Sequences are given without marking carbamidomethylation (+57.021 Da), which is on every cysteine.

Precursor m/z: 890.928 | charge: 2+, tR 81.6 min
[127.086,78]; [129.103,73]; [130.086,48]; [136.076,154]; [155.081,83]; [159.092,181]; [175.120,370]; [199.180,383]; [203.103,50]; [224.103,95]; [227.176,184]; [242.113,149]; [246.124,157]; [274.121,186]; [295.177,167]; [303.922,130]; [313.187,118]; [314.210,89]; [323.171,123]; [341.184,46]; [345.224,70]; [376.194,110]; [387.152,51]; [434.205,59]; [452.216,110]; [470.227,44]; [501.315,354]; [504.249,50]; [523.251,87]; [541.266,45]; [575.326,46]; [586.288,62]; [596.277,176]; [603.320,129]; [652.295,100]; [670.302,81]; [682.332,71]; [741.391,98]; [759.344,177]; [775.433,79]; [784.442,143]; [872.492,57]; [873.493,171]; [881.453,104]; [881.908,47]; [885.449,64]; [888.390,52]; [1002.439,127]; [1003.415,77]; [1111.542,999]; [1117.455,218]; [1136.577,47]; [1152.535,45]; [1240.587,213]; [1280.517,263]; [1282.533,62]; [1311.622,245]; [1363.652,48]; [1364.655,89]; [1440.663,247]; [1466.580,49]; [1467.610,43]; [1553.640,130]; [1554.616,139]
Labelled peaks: 1111.542: y9, 175.120: y1, 1440.663: y12, 1311.622: y11, 1240.587: y10, 136.076: imm Y, 242.113: b3, 603.320: y5-H2O, 323.171: b4-H2O, 313.187: a4, 452.216: b5-H2O, 652.295: b7-H2O, 224.103: b3-H2O, 523.251: b6-H2O, 155.081: b2, 670.302: b7, 127.086: a2, 345.224: y3, 885.449: y7, 881.908: prec-H2O++, 341.184: b4, 541.266: b6, 470.227: b5
Likeliest peptide: GPSVEAEPEYTFEGLR, near certain, 99%
Molecular formula: C79H117N19O28
Source protein: Plectin (Plec, Q9QXS1)
Specificity: one end was not made by the enzyme

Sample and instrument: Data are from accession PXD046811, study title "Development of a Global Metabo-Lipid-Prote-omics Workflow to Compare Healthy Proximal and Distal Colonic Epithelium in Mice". The sample was sourced from Mus musculus. Sample details: genotype: wild type; health: healthy. Proteins were cut into peptides with trypsin. The mass spectrometer used was Q Exactive HF-X, with HCD as the fragmentation method.